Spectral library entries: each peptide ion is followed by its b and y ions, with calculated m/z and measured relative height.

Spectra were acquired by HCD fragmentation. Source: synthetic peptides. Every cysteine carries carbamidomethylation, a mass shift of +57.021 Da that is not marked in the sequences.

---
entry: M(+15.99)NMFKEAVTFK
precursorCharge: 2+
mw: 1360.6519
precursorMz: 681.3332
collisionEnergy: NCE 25
Mz: [147.11, 262.09, 294.18, 393.13, 395.23, 484.22, 494.30, 534.75, 540.19, 550.79, 565.33, 607.82, 668.29, 694.38, 797.33, 822.47, 868.37, 967.44, 969.54, 1068.49, 1100.58, 1214.62, 1215.55]
intensity: [62, 89, 79, 89, 87, 3, 21, 11, 21, 22, 40, 18, 5, 66, 18, 56, 15, 36, 100, 36, 45, 10, 19]
ann: ["y1+", "b2+", "y2+", "b3+", "y3+", "b8++", "y4+", "b9++", "b4+", "y9++", "y5+", "y10++", "b5+", "y6+", "b6+", "y7+", "b7+", "b8+", "y8+", "b9+", "y9+", "y10+", "b10+"]

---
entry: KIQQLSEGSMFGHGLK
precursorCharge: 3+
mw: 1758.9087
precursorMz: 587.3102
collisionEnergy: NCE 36
Mz: [147.11, 242.19, 260.20, 317.22, 329.69, 349.71, 370.24, 454.28, 467.23, 498.30, 511.30, 611.39, 658.37, 698.42, 750.87, 789.41, 876.44, 884.48, 933.46, 971.52, 1062.50, 1149.54, 1262.62]
intensity: [39, 5, 5, 39, 14, 4, 7, 32, 6, 33, 73, 26, 100, 9, 6, 27, 21, 14, 40, 18, 16, 16, 5]
ann: ["y1+", "b2+", "y2+", "y3+", "y6++", "b6++", "b3+", "y4+", "y9++", "b4+", "y5+", "b5+", "y6+", "b6+", "b14++", "y7+", "y8+", "b8+", "y9+", "b9+", "y10+", "y11+", "y12+"]

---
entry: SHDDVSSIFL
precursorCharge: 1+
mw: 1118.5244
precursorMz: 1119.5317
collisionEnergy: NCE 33
Mz: [225.10, 279.17, 340.13, 455.15, 554.22, 641.25, 728.28, 841.37, 988.44]
intensity: [72, 2, 30, 100, 76, 28, 26, 15, 7]
ann: ["b2+", "y2+", "b3+", "b4+", "b5+", "b6+", "b7+", "b8+", "b9+"]

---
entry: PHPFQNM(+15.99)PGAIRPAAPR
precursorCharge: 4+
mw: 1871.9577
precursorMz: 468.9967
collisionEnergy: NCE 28
Mz: [175.12, 235.12, 272.17, 335.87, 361.17, 390.75, 434.69, 454.77, 503.30, 511.30, 546.96, 576.82, 607.30, 633.84, 697.87, 721.34, 771.40]
intensity: [6, 20, 1, 8, 9, 1, 4, 14, 100, 3, 3, 3, 5, 3, 3, 12, 2]
ann: ["y1+", "b2+", "y2+", "y10+++", "b6++", "y7++", "b7++", "y9++", "y10++", "y5+", "y15+++", "y11++", "b5+", "y12++", "y13++", "b6+", "y14++"]

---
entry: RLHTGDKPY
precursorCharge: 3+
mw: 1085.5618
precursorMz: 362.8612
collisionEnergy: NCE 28
Mz: [182.08, 204.13, 254.65, 270.19, 279.13, 404.72, 407.25, 579.28, 680.33, 680.35]
intensity: [15, 66, 28, 51, 100, 30, 89, 60, 58, 58]
ann: ["y1+", "b3++", "b4++", "b2+", "y2+", "b7++", "b3+", "y5+", "y6+", "b6+"]

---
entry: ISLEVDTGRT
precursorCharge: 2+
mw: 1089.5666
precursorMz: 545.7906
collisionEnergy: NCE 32
Mz: [120.07, 201.12, 314.21, 333.19, 434.24, 443.25, 549.26, 648.33, 777.37, 890.46, 977.49]
intensity: [75, 46, 4, 9, 43, 7, 61, 100, 92, 52, 79]
ann: ["y1+", "b2+", "b3+", "y3+", "y4+", "b4+", "y5+", "y6+", "y7+", "y8+", "y9+"]

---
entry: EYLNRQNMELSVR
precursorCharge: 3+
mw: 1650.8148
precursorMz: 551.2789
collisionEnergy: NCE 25
Mz: [175.12, 274.19, 293.11, 361.22, 474.30, 525.25, 566.80, 603.35, 623.82, 680.36, 734.39, 848.43]
intensity: [6, 5, 22, 36, 97, 5, 22, 96, 86, 100, 26, 7]
ann: ["y1+", "y2+", "b2+", "y3+", "y4+", "b8++", "y9++", "y5+", "y10++", "y11++", "y6+", "y7+"]

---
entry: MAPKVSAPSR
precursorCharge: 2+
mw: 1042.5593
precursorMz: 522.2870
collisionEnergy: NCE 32
Mz: [175.12, 203.08, 262.15, 300.14, 359.20, 372.72, 421.25, 430.24, 456.77, 517.27, 527.30, 614.33, 616.34, 685.37, 744.44, 841.49, 912.53]
intensity: [5, 6, 1, 1, 4, 13, 100, 4, 12, 36, 4, 1, 47, 1, 10, 18, 2]
ann: ["y1+", "b2+", "y2+", "b3+", "y3+", "y7++", "y8++", "y4+", "y9++", "y5+", "b5+", "b6+", "y6+", "b7+", "y7+", "y8+", "y9+"]

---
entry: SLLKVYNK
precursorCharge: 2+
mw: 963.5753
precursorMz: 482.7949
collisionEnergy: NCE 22
Mz: [147.11, 201.12, 261.16, 314.21, 382.74, 424.22, 439.28, 523.29, 541.37, 651.38, 704.43, 764.47, 818.48]
intensity: [23, 80, 13, 15, 94, 15, 18, 46, 19, 62, 16, 100, 13]
ann: ["y1+", "b2+", "y2+", "b3+", "y6++", "y3+", "y7++", "y4+", "b5+", "y5+", "b6+", "y6+", "b7+"]

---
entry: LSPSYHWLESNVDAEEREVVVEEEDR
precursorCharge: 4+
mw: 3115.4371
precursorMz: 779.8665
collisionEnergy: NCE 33
Mz: [175.12, 201.12, 290.15, 419.19, 548.23, 630.31, 677.27, 685.33, 694.84, 749.35, 759.36, 776.34, 794.88, 852.39, 857.06, 857.08, 871.41, 875.41, 901.92, 940.43, 958.95, 972.78, 974.48, 981.45, 1001.79, 1002.46, 1007.47, 1066.98, 1071.99, 1103.52, 1123.52, 1216.56, 1220.59, 1285.09, 1285.11]
intensity: [64, 48, 32, 15, 25, 16, 30, 5, 30, 2, 14, 25, 92, 100, 13, 13, 5, 16, 22, 5, 15, 16, 10, 3, 4, 44, 3, 32, 5, 7, 45, 43, 3, 9, 9]
ann: ["y1+", "b2+", "y2+", "y3+", "y4+", "y10++", "y5+", "b6+", "y11++", "y19+++", "y12++", "y6+", "y13++", "y14++", "y21+++", "b22+++", "b7+", "y7+", "y15++", "y23+++", "y16++", "y24+++", "y8+", "b25+++", "y25+++", "y17++", "b17++", "y18++", "b18++", "y9+", "y19++", "y20++", "b21++", "y21++", "b22++"]

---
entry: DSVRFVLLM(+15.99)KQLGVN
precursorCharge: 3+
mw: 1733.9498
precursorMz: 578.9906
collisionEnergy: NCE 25
Mz: [133.06, 203.07, 232.13, 289.15, 303.16, 352.69, 402.23, 403.22, 409.23, 458.24, 459.76, 465.77, 516.30, 530.29, 539.29, 603.34, 605.30, 658.39, 667.37, 704.37, 717.42, 723.91, 752.42, 766.95, 801.96, 805.42, 817.46, 918.51, 930.54, 1031.59, 1077.58, 1205.67]
intensity: [100, 2, 7, 5, 1, 9, 2, 3, 10, 5, 15, 7, 4, 2, 3, 1, 8, 17, 10, 42, 3, 16, 21, 3, 34, 22, 57, 9, 29, 3, 18, 2]
ann: ["y1+", "b2+", "y2+", "y3+", "b5++", "b6++", "y4+", "y7++", "b7++", "b4+", "y8++", "b8++", "y9++", "y5+", "b9++", "b10++", "b5+", "y6+", "b11++", "b6+", "y12++", "b12++", "b13++", "y13++", "b14++", "y7+", "b7+", "y8+", "b8+", "y9+", "b9+", "b10+"]

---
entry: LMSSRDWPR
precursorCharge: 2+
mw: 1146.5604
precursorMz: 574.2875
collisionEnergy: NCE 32
Mz: [175.12, 245.13, 272.17, 365.19, 452.23, 458.25, 487.23, 517.75, 573.28, 575.30, 690.32, 876.40, 903.44, 973.46]
intensity: [25, 10, 12, 1, 3, 100, 3, 5, 4, 6, 94, 11, 3, 6]
ann: ["y1+", "b2+", "y2+", "y5++", "y7++", "y3+", "b8++", "y8++", "y4+", "b5+", "b6+", "b7+", "y7+", "b8+"]